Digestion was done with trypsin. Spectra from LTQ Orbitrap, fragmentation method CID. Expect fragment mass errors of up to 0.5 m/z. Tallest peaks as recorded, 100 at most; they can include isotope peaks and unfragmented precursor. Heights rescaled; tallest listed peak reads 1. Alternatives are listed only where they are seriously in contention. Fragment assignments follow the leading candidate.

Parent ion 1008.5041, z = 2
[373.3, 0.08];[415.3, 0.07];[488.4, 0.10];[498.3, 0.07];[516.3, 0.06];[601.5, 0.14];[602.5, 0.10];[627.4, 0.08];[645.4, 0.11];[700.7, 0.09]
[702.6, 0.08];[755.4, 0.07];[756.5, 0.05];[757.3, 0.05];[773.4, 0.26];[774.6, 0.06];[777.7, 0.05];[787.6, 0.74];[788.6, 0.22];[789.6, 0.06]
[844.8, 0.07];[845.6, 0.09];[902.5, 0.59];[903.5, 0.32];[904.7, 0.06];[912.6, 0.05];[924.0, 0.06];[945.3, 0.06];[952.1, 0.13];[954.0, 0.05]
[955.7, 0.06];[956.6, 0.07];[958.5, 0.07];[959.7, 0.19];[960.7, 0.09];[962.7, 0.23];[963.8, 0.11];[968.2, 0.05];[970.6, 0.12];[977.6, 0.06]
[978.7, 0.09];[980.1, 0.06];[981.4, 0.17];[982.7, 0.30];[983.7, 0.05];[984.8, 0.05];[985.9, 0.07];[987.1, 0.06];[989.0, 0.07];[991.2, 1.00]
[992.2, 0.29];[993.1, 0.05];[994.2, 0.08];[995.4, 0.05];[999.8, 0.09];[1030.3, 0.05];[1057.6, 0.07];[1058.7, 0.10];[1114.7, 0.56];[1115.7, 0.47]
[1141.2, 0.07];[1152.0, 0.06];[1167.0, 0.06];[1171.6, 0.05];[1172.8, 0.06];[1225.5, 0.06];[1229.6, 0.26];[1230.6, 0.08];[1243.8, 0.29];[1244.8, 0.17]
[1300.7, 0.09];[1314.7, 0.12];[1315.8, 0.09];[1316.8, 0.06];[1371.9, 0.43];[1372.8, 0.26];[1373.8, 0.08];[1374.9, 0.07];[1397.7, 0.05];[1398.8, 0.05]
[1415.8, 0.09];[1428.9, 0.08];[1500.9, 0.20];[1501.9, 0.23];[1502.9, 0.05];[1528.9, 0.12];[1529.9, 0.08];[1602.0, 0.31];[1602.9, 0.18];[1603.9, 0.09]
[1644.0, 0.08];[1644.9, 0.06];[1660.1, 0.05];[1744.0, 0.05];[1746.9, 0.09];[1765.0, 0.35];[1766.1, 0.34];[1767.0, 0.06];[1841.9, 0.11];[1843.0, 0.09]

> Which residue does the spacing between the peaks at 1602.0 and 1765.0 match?
Observed 163.0, residue mass 163.1, matched to tyrosine (Y).

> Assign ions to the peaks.
  373.3 y3
  488.4 y4
  601.5 y5
  700.7 y6
  787.6 y7
  1114.7 y10
  1243.8 y11
  1314.7 y12
  1371.9 y13
  1500.9 y14
  1602.0 y15
  1765.0 y16
  980.1 y17(2+)
  415.3 b3
  516.3 b4
  645.4 b5
  702.6 b6
  773.4 b7
  1229.6 b11
  1415.8 b13
  1528.9 b14
  1644.0 b15
  1841.9 b17
  1746.9 y16-H2O
  498.3 b4-H2O
  627.4 b5-H2O
  755.4 b7-H2O
  1397.7 b13-H2O
  902.5 y8 or b8
  999.8 precursor-H2O(2+)
  774.6 b7 iso1
  788.6 y7 iso1
  1115.7 y10 iso1
  1230.6 b11 iso1
  1244.8 y11 iso1
  1315.8 y12 iso1
  1372.8 y13 iso1
  1501.9 y14 iso1
  1529.9 b14 iso1
  1602.9 y15 iso1
  1644.9 b15 iso1
  1766.1 y16 iso1
  1843.0 b17 iso1

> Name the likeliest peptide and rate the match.
GH[Carbamidomethyl]YTEGAELVDSVLDVVR - 90%

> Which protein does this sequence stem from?
Tubulin beta-3 chain (Tubb3, Q9ERD7), residues 104 to 121 (other genes whose proteins hold it: 5).

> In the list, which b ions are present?
b3, b4, b5, b6, b7, b11, b13, b14, b15 and b17.